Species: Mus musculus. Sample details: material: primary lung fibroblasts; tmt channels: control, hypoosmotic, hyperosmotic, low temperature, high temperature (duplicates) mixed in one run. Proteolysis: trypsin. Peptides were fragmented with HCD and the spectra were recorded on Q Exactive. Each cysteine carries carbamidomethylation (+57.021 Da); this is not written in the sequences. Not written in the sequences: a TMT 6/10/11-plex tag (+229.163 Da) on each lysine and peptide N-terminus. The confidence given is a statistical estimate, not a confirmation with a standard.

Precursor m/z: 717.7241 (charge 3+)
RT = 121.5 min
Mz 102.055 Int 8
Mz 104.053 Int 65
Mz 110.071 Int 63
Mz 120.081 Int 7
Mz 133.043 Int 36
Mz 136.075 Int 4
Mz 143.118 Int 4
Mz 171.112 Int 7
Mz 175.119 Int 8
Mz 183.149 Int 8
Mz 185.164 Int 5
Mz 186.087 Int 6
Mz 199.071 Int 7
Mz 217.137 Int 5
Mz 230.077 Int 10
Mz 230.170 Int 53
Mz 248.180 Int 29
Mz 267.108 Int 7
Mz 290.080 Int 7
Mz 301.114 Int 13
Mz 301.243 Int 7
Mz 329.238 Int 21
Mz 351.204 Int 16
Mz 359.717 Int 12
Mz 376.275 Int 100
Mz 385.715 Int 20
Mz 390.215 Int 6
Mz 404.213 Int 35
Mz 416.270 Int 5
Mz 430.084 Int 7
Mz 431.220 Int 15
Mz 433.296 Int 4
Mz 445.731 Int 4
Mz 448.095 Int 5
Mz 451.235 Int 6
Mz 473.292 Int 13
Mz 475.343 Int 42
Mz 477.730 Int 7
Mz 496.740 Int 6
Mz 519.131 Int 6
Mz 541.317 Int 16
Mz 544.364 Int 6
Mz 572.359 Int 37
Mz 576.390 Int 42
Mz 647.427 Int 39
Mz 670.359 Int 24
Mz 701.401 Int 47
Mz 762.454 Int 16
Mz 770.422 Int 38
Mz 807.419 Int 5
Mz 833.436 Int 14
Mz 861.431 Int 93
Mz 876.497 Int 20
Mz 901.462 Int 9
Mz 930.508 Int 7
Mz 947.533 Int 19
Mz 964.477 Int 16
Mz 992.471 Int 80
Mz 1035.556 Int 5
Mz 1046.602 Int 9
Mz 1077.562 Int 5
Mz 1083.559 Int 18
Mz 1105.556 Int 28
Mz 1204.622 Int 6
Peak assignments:
376.275 → y_1 +K
475.343 → y_2 +V
576.390 → y_3 +T
647.427 → y_4 +A
762.454 → y_5 +D
876.497 → y_6 +N
947.533 → y_7 +A
1046.602 → y_8 +V
329.238 → b_1 +V
416.270 → b_2 +S
473.292 → b_3 +G
572.359 → b_4 +V
701.401 → b_5 +E
861.431 → b_6 +C
992.471 → b_7 +M
1105.556 → b_8 +I
1204.622 → b_9 +V
930.508 → y_7-NH3
301.243 → a_1
544.364 → a_4
833.436 → a_6
964.477 → a_7
1077.562 → a_8
143.118 → int. VA-CO
171.112 → int. VA
186.087 → int. AN
230.077 → int. ND
290.080 → int. EC
301.114 → int. AND
102.055 → Imm-E
104.053 → Imm-M
133.043 → Imm-C(cam)
230.170 → cleaved tag
Likeliest peptide: VSGVECMIVANDATVK
Reliability: very high
Modified residues: only the fixed ones
Formula: C86[13C]8H161N21[15N]2O29S2
Monoisotopic mass: 2150.1481 Da
Precursor mass error: +1.1 ppm
Share of listed intensity explained: 68%
Protein's organism: Mus musculus
Precursor neutral mass: 2150.150 Da
Residues the ladder does not order: none